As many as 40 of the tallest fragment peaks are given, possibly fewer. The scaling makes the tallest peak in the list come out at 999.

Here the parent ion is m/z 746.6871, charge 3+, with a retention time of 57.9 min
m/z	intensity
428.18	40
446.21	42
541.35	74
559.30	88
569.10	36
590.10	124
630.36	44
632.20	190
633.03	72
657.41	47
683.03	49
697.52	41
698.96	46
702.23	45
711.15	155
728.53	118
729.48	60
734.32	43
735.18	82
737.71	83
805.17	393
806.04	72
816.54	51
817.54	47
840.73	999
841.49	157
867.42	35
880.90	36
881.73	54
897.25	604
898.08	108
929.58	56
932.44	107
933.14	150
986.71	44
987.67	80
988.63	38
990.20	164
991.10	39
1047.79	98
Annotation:
mz,ion
840.73,y14 2+
897.25,y15 2+
805.17,y13 2+
990.20,y17 2+
933.14,b17 2+
932.44,y16 2+
1047.79,y18 2+
559.30,b6
987.67,b10
683.03,y11 2+
630.36,b7
446.21,b5
428.18,b5-H2O
988.63,b10 isotope
Sequence: SGDDALADEIDDQYKIDINK
P(correct): 99%
Mods: none
Formula: C94H148N24O39
Precursor error: +2.6 ppm
Matched intensity: 60%
Bond coverage: 9 of 19
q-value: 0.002
Specificity: one end was not made by the enzyme

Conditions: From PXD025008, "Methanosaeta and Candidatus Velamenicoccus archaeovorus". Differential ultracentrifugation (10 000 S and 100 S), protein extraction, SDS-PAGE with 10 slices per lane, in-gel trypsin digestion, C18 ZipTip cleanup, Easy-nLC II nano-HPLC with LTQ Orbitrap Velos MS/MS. Sample details: run type: fraction series; organism: Methanosaeta and Candidatus Velamenicoccus archaeovorus (enrichment culture); material: cells; medium: methanogenic medium with limonene as carbon source; fraction: gel slice 10. The protease here was trypsin. MS/MS on LTQ Orbitrap Velos, fragmentation by CID. MS2 resolution: low (0.5 m/z tolerance).